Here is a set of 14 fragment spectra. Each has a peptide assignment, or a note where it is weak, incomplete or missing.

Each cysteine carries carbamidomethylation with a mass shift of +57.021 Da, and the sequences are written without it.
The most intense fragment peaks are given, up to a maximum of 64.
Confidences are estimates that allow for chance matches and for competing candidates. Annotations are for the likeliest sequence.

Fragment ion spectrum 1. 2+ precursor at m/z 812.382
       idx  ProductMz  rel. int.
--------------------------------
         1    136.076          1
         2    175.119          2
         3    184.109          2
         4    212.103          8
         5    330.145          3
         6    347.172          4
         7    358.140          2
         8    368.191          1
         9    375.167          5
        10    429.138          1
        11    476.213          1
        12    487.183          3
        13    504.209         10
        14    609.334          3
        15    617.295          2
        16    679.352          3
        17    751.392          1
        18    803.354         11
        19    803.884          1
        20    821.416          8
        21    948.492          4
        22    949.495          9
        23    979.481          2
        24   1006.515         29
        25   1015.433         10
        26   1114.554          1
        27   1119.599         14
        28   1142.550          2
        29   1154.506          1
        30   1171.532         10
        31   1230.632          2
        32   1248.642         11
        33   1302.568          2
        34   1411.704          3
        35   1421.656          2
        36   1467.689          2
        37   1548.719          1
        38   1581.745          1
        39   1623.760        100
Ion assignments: 175.119: y1; 803.354: y6; 1015.433: y8; 1171.532: y9; 609.334: b5; 821.416: b7; 979.481: b9; 1142.550: b10; 1302.568: b11; 1154.506: y9-NH3; 1114.554: a10; 1623.760: p; 136.076: immonium Y
First choice: (-17.03)-QLIDRPDGTYCFR
Conf.: firm
Competing matches: nothing close
Calculated mass: 1622.7511 Da
Protein: 60S ribosome subunit biogenesis protein NIP7 homolog (LOC113505173, A0A7E5WTR6)
Location: 26-38
Protein's organism: Trichoplusia ni
Observed mass: 1622.749 Da

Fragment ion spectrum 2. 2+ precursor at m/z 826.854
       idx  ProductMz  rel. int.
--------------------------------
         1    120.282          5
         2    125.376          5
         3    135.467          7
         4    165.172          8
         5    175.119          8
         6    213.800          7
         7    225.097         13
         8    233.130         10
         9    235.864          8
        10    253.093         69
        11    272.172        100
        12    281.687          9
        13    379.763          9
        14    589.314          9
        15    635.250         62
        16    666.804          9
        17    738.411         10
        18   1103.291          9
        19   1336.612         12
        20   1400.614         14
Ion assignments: 175.119: y1; 272.172: y2; 1400.614: y11; 253.093: b2; 1336.612: y11-CH4SO; 225.097: a2
First choice: DHPYYDTIM(+15.99)NDPR
Conf.: good
Competing matches: nothing close
Calculated mass: 1651.6937 Da
Protein: Phosphoglycerate mutase (LOC113503204, A0A7E5WJC3)
Location: 130-142
Protein's organism: Trichoplusia ni
Observed mass: 1651.693 Da

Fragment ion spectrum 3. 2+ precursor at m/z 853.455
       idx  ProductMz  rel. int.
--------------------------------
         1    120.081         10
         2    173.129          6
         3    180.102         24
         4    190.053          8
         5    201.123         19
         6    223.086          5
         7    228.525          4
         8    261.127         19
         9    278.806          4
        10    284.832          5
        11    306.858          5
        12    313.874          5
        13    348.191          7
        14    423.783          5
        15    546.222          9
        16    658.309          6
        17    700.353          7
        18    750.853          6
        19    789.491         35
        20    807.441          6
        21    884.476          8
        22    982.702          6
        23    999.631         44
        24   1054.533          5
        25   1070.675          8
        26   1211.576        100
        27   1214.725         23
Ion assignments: 789.491: y7; 999.631: y9; 1070.675: y10; 1214.725: y12; 261.127: b2; 120.081: immonium F
First choice: LM(+15.99)CAGSAPLPATLFLK
Conf.: good
Competing matches: nothing close
Calculated mass: 1704.8943 Da
Protein: Acyl-CoA synthetase family member 3, mitochondrial (LOC113494291, A0A7E5VJJ2)
Location: 360-375
Protein's organism: Trichoplusia ni
Observed mass: 1704.895 Da

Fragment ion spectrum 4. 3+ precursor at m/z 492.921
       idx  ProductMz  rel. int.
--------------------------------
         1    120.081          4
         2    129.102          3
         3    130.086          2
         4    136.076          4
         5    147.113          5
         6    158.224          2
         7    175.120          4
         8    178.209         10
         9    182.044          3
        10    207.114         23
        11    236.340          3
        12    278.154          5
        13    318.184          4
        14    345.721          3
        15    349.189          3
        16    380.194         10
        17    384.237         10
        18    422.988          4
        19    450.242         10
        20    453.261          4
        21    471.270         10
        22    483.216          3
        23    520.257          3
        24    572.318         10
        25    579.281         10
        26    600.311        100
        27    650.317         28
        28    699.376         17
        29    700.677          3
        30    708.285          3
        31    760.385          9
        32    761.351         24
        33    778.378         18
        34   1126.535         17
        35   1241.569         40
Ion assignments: 147.113: y1; 278.154: y2; 349.189: y3; 450.242: y4; 579.281: y5; 650.317: y6; 778.378: y7; 384.237: b3; 471.270: b4; 600.311: b5; 699.376: b6; 129.102: y1-H2O; 130.086: y1-NH3; 761.351: y7-NH3; 453.261: b4-H2O; 572.318: a5
First choice: RINSEVQAETAMK
Conf.: firm
Competing matches: nothing close
Calculated mass: 1475.7402 Da
Protein: Nesprin-1-like isoform X1 (LOC113497210, A0A7E5VVT2)
Location: 15482-15494
Protein's organism: Trichoplusia ni
Observed mass: 1475.741 Da

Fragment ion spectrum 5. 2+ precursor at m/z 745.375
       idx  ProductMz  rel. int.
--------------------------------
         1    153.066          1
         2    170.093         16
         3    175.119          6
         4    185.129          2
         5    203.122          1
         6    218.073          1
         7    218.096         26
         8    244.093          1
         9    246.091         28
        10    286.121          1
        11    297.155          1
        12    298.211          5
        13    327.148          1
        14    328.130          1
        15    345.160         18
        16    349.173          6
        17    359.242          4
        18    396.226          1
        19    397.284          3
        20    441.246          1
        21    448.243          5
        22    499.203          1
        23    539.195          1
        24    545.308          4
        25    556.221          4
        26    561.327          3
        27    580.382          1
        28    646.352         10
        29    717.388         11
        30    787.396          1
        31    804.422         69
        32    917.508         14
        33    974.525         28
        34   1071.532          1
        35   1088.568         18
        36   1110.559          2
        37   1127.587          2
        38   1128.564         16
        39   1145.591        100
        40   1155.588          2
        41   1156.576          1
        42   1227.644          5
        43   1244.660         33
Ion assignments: 175.119: y1; 359.242: y3; 545.308: y5; 646.352: y6; 717.388: y7; 804.422: y8; 917.508: y9; 974.525: y10; 1088.568: y11; 1145.591: y12; 1244.660: y13; 246.091: b2; 345.160: b3; 787.396: y8-NH3; 1127.587: y12-H2O; 1128.564: y12-NH3; 1227.644: y13-NH3; 327.148: b3-H2O; 328.130: b3-NH3; 556.221: b6-NH3; 218.096: a2; 185.129: int. AL
First choice: NMVGNGISATGEALR
Conf.: firm
Competing matches: nothing close
Calculated mass: 1488.7355 Da
Protein: Leucine-rich PPR motif-containing protein, mitochondrial (LOC113497831, A0A7E5VYJ3)
Location: 441-455
Protein's organism: Trichoplusia ni
Observed mass: 1488.735 Da

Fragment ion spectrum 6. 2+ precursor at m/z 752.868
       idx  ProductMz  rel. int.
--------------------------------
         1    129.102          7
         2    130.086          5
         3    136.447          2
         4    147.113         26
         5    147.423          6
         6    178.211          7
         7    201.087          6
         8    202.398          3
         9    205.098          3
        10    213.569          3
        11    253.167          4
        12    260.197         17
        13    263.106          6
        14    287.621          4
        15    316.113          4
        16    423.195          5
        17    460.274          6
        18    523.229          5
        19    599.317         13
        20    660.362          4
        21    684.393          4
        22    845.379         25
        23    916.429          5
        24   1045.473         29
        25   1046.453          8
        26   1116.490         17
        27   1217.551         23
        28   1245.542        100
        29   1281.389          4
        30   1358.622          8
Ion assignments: 147.113: y1; 260.197: y2; 460.274: y4; 660.362: y6; 599.317: b5; 845.379: b7; 423.195: b7++; 916.429: b8; 1045.473: b9; 523.229: b9++; 1116.490: b10; 1245.542: b11; 1358.622: b12; 129.102: y1-H2O; 130.086: y1-NH3; 1217.551: y11-H2O; 253.167: b2-NH3; 201.087: int. AE; 316.113: int. DAE
First choice: IRDVDMDAEAEIK
Conf.: firm
Competing matches: nothing close
Calculated mass: 1503.7239 Da
Protein: NOC3-like protein (LOC113501745, A0A7E5WDL3)
Location: 447-459
Protein's organism: Trichoplusia ni
Observed mass: 1503.721 Da

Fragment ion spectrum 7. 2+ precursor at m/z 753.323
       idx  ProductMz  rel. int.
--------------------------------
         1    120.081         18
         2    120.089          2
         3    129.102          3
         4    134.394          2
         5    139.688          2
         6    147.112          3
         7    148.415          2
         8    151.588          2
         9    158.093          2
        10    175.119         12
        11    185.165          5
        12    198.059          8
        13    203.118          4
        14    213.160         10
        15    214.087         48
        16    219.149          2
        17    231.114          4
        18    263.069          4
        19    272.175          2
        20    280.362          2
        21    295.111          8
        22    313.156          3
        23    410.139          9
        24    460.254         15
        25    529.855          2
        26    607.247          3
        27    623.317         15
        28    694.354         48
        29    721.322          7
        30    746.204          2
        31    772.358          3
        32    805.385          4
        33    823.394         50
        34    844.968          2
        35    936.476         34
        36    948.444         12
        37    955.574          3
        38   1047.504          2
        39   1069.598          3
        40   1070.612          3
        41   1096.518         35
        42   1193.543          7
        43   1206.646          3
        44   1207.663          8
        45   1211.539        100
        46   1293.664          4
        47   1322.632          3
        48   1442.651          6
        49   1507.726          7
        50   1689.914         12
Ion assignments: 175.119: y1; 460.254: y4; 623.317: y5; 694.354: y6; 823.394: y7; 936.476: y8; 1096.518: y9; 1211.539: y10; 295.111: b2; 410.139: b3; 158.093: y1-NH3; 805.385: y7-H2O; 1193.543: y10-H2O; 231.114: b2-CH4SO; 721.322: p-CH4SO++; 263.069: int. M(+15.99)D; 120.081: immonium F
First choice: FM(+15.99)DCLEAYGLDR
Conf.: firm
Competing matches: nothing close
Calculated mass: 1504.6327 Da
Observed mass: 1504.631 Da

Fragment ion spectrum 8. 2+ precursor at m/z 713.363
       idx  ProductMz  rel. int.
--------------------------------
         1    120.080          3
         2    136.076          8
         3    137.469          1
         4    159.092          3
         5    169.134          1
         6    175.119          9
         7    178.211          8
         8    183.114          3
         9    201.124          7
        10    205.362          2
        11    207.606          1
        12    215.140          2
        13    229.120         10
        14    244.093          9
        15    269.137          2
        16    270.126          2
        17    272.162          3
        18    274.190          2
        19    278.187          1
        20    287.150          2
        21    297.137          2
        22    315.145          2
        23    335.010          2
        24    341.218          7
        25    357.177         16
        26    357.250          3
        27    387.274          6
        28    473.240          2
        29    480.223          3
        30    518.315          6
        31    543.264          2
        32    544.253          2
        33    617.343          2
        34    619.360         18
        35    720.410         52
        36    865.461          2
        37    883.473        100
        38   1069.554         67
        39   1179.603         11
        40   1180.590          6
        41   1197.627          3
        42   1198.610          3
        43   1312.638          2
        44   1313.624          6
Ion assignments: 175.119: y1; 274.190: y2; 387.274: y3; 518.315: y4; 619.360: y5; 720.410: y6; 883.473: y7; 1069.554: y8; 1197.627: y9; 1312.638: y10; 229.120: b2; 357.177: b3; 543.264: b4; 865.461: y7-H2O; 1179.603: y9-H2O; 1180.590: y9-NH3; 201.124: a2; 244.093: int. DQ; 287.150: int. QW-CO; 315.145: int. QW; 136.076: immonium Y; 159.092: immonium W
First choice: LDQWYTTMLVR
Conf.: firm
Competing matches: nothing close
Calculated mass: 1424.7122 Da
Observed mass: 1424.711 Da

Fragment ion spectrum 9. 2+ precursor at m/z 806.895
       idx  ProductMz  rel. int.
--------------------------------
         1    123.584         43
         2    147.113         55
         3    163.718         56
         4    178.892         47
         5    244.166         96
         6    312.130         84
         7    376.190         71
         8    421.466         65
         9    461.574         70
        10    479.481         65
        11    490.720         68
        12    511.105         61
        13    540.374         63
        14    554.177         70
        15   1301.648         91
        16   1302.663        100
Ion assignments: 147.113: y1; 244.166: y2; 1301.648: y13; 312.130: b3
First choice: SSHPLSSSATSTPEPK
Conf.: tentative
Competing matches: nothing close
Observed mass: 1611.775 Da

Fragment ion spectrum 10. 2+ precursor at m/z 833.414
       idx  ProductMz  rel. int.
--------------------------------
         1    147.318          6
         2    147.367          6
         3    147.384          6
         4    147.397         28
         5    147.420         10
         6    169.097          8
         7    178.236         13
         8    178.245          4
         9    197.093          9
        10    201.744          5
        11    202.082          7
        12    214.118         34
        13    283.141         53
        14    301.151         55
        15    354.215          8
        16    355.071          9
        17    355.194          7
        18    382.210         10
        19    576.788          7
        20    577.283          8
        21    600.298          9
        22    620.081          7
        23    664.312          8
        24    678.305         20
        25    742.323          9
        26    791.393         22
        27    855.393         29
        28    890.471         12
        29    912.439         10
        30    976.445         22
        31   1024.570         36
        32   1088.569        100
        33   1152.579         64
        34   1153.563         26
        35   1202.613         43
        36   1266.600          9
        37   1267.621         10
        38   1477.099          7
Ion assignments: 742.323: y6; 855.393: y7; 1152.579: y10; 576.788: y10++; 1266.600: y11; 214.118: b2; 301.151: b3; 791.393: y7-CH4SO; 890.471: y8-CH4SO; 1088.569: y10-CH4SO; 1202.613: y11-CH4SO; 197.093: b2-NH3; 283.141: b3-H2O; 382.210: b4-H2O
First choice: VNSVNPTVIM(+15.99)TEM(+15.99)AK
Conf.: good
Competing matches: nothing close
Calculated mass: 1664.8113 Da
Protein: L-xylulose reductase-like (LOC113492142, A0A7E5VAG5)
Location: 174-188
Protein's organism: Trichoplusia ni
Observed mass: 1664.813 Da

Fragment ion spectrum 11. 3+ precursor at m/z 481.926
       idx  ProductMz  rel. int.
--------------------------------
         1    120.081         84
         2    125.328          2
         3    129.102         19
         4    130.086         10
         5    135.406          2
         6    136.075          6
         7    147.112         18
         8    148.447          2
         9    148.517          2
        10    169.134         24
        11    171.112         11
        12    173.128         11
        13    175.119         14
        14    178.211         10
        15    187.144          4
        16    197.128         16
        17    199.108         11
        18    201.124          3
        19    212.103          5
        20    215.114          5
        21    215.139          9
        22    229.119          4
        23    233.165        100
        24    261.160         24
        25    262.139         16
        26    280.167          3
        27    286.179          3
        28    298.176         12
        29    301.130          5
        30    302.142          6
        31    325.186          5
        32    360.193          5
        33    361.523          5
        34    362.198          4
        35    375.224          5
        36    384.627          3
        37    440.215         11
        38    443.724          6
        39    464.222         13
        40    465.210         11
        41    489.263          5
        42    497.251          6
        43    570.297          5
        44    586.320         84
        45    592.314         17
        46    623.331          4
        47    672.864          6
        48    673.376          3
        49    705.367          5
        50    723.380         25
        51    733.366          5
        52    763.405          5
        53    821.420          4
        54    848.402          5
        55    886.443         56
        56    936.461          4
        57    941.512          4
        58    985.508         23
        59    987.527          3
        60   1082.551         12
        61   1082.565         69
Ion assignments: 147.112: y1; 262.139: y2; 375.224: y3; 489.263: y4; 586.320: y5; 723.380: y6; 362.198: y6++; 886.443: y7; 443.724: y7++; 985.508: y8; 1082.565: y9; 592.314: y10++; 261.160: b2; 129.102: y1-H2O; 130.086: y1-NH3; 705.367: y6-H2O; 233.165: a2; 169.134: int. PV-CO; 171.112: int. TP-CO; 187.144: int. IT-CO; 197.128: int. PV; 199.108: int. TP; 201.124: int. ID-CO; 212.103: int. PN; 215.139: int. IT; 229.119: int. ID; 280.167: int. TPV-H2O; 298.176: int. TPV; 301.130: int. YH; 325.186: int. PNI; 360.193: int. PVY; 440.215: int. PNID; 497.251: int. PVYH; 120.081: immonium F; 136.075: immonium Y
First choice: FITPVYHPNIDK
Conf.: firm
Competing matches: nothing close
Calculated mass: 1442.7558 Da
Protein: Ubiquitin-conjugating enzyme E2 T (LOC113494436, A0A7E5VJW3)
Location: 74-85
Protein's organism: Trichoplusia ni
Observed mass: 1442.756 Da

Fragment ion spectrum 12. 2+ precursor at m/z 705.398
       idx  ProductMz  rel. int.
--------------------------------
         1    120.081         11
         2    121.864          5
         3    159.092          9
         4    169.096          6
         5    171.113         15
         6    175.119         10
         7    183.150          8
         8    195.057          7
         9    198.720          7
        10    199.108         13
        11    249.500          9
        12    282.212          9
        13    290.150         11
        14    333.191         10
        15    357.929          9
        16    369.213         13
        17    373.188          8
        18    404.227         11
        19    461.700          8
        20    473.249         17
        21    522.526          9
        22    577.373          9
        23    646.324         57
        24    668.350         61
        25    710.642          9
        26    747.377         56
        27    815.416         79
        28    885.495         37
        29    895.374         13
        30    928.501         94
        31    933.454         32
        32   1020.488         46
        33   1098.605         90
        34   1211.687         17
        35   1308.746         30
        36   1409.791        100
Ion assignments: 175.119: y1; 668.350: y6; 815.416: y7; 928.501: y8; 1098.605: y10; 1211.687: y11; 1308.746: y12; 199.108: b2; 369.213: b4; 577.373: b6-H2O; 171.113: a2; 1409.791: p; 120.081: immonium F
First choice: TPLGILFGHEIGR
Conf.: firm
Competing matches: nothing close
Calculated mass: 1408.7827 Da
Protein: Apoptosis-inducing factor 3-like isoform X1 (LOC113503050, A0A7E5WIY0)
Location: 375-387
Protein's organism: Trichoplusia ni
Observed mass: 1408.781 Da

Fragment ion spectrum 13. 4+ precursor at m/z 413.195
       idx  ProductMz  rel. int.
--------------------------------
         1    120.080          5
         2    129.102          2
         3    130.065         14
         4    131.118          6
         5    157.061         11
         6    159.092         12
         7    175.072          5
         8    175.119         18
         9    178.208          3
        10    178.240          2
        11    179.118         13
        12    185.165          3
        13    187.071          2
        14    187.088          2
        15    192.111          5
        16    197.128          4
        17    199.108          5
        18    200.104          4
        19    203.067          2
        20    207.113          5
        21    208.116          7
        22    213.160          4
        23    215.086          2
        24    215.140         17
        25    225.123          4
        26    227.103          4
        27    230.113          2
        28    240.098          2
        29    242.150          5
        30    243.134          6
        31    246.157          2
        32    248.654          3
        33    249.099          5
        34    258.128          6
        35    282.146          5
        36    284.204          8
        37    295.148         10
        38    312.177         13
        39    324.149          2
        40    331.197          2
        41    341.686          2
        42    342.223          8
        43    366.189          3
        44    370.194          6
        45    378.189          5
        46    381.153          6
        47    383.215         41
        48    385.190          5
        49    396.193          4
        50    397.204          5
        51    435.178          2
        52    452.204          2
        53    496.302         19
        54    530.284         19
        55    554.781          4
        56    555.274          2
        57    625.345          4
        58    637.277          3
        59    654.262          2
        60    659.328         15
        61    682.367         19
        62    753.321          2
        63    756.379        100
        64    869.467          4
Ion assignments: 175.119: y1; 312.177: y2; 383.215: y3; 192.111: y3++; 496.302: y4; 248.654: y4++; 625.345: y5; 682.367: y6; 341.686: y6++; 203.067: b2; 654.262: b5; 295.148: y2-NH3; 366.189: y3-NH3; 397.204: y7-NH3++; 175.072: a2; 381.153: int. DQH; 452.204: int. QHW; 159.092: immonium W
First choice: SDQHWWQGEIAHR
Conf.: firm
Competing matches: nothing close
Calculated mass: 1648.7495 Da
Observed mass: 1648.751 Da

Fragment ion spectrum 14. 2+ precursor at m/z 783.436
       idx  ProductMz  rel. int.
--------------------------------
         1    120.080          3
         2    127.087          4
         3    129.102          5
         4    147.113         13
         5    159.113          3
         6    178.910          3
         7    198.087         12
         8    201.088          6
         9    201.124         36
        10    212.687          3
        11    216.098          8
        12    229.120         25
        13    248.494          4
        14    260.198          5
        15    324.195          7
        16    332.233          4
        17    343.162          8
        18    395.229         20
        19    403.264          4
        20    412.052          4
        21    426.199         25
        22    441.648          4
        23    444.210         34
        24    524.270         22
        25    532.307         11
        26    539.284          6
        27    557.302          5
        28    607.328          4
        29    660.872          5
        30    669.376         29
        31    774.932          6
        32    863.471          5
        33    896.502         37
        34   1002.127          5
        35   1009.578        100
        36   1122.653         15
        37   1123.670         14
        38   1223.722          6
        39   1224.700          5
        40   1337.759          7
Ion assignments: 147.113: y1; 332.233: y3; 403.264: y4; 532.307: y5; 669.376: y6; 896.502: y8; 1009.578: y9; 1122.653: y10; 1223.722: y11; 1337.759: y12; 229.120: b2; 343.162: b3; 444.210: b4; 557.302: b5; 129.102: y1-H2O; 660.872: y12-NH3++; 426.199: b4-H2O; 539.284: b5-H2O; 201.124: a2; 774.932: p-NH3++; 198.087: int. NT-H2O; 201.088: int. EA; 216.098: int. NT
First choice: DLNTILNLHEAGKK
Conf.: firm
Competing matches: nothing close
Calculated mass: 1564.8573 Da
Protein: Tryptophan--tRNA ligase, cytoplasmic (LOC113498613, A0A7E5W1V2)
Location: 78-91
Protein's organism: Trichoplusia ni
Observed mass: 1564.857 Da

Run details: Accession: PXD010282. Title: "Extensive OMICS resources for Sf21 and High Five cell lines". The study's record names Spodoptera frugiperda and Trichoplusia ni. Proteolysis: trypsin. Note that fragments of known charge are reported as if singly charged.